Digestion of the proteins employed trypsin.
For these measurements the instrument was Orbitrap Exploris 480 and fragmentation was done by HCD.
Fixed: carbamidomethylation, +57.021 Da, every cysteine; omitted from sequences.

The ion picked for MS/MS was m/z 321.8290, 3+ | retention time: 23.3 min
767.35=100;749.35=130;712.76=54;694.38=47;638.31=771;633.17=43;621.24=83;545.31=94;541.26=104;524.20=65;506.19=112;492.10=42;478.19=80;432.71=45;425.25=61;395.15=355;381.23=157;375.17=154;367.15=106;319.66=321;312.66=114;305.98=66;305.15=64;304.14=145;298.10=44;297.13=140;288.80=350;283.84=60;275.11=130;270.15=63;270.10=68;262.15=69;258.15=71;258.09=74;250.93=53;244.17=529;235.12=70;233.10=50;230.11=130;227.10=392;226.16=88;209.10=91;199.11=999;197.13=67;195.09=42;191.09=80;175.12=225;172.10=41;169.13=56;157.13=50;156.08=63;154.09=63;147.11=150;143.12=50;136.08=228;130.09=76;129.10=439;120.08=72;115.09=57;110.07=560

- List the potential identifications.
  VPEPCHPK
ID confidence: secure, 99%

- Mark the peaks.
  110.07: imm H
129.10: y1-H2O+
130.09: y1-NH3+
147.11: y1+
169.13: a2+
197.13: b2+
226.16: y2-H2O+
244.17: y2+
288.80: y7+++
319.66: y5++
375.17: y6-H2O++
381.23: y3+
395.15: internal-PCH
432.71: y7++
541.26: y4+
621.24: internal-PEPCH
638.31: y5+
749.35: y6-H2O+
767.35: y6+